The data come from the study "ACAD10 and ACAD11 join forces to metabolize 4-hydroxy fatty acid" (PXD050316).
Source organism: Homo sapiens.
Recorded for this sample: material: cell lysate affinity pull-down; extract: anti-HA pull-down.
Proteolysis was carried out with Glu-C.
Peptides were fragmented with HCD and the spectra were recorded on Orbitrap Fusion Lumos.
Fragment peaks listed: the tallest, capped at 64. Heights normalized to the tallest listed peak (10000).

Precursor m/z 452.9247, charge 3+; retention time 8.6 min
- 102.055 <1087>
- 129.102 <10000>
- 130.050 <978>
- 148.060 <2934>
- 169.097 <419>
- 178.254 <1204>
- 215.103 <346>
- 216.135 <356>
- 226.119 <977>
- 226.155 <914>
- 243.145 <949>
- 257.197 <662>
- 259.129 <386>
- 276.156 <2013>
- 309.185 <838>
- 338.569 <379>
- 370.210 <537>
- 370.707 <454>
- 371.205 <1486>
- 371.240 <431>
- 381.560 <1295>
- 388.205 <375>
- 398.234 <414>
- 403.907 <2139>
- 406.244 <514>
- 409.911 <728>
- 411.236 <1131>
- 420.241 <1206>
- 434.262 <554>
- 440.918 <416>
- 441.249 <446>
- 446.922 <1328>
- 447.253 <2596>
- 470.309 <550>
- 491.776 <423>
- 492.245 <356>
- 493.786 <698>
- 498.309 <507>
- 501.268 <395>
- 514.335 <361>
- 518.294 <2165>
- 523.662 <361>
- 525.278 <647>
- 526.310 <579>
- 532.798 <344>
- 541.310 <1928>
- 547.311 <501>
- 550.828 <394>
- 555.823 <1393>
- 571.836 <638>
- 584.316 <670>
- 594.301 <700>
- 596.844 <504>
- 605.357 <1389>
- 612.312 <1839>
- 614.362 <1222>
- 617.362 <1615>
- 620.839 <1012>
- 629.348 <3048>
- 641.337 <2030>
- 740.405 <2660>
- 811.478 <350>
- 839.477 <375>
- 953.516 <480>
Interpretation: VDRPGSKVNKKE
Confidence in the match: 0.99
Modifications: none
Elemental formula: C57H101N19O19
Monoisotopic mass: 1355.7521 Da
Mass error: +0.1 ppm
Matched intensity: 62%
Cleavages seen: 10 of 11
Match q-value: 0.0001
Protein match: Large ribosomal subunit protein uL3 (RPL3, P39023)
Position in protein: 60-71
Species: Homo sapiens
Measured neutral mass: 1355.752 Da
Residues whose order the peaks leave open: P4-G5
Fragment annotation: 102.06 imm. E, 130.05 y1-18, 148.06 y1, 215.10 b2, 216.14 internal SK, 226.12 b4-17^2, 243.15 internal NK, 257.20 internal KK, 259.13 y2-17, 276.16 y2, 309.19 y5^2, 370.21 internal PGSK, 370.71 b7^2, 371.21 b3, 371.24 internal NKK, 381.56 y10^3, 411.24 b8-18^2, 420.24 b8^2, 446.92 prec-18^3, 447.25 prec-17^3, 470.31 internal KVNK, 493.79 y9^2, 501.27 y4-17, 518.29 y4, 525.28 b5, 532.80 b10-17^2, 541.31 b10^2, 571.84 y10^2, 584.32 a6, 594.30 b6-18, 596.84 b11-17^2, 605.36 b11^2, 612.31 b6, 617.36 y5, 620.84 y11-17^2, 629.35 y11^2, 740.41 b7, 811.48 a8, 839.48 b8, 953.52 b9